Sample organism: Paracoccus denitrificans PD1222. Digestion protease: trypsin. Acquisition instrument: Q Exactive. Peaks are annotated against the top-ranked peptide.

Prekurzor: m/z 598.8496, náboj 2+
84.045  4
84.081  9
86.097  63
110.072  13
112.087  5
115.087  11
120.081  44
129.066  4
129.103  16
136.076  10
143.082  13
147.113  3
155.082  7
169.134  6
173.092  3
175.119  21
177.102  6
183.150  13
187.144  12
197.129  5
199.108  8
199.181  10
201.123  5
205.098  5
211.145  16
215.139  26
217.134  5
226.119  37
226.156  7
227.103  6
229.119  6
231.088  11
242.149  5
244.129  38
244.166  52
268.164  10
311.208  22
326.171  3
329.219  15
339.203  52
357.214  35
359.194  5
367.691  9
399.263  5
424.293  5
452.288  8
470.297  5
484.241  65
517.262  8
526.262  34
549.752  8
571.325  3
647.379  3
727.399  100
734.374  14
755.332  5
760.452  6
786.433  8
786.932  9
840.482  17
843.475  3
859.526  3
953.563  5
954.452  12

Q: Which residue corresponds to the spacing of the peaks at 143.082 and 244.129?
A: The match is threonine (T): gap 101.047, residue mass 101.048.

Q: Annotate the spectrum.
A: 147.113 (y1), 244.166 (y2), 359.194 (y3), 517.262 (y5), 727.399 (y7), 840.482 (y8), 953.563 (y9), 143.082 (b2), 244.129 (b3), 357.214 (b4), 470.297 (b5), 129.103 (y1-H2O), 226.156 (y2-H2O), 226.119 (b3-H2O), 339.203 (b4-H2O), 452.288 (b5-H2O), 115.087 (a2), 329.219 (a4), 155.082 (internal-AT-H2O), 173.092 (internal-AT), 183.150 (internal-IP-CO), 187.144 (internal-TL-CO), 197.129 (internal-TL-H2O), 201.123 (internal-LS), 211.145 (internal-IP), 215.139 (internal-TL), 399.263 (internal-ATLI), 484.241 (internal-PLSAD), 84.081 (immonium K-NH3), 86.097 (immonium L/I)

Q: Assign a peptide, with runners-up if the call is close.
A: AATLIPLSADPK
Match probability: 99%

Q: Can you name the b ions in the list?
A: b2, b3, b4 and b5.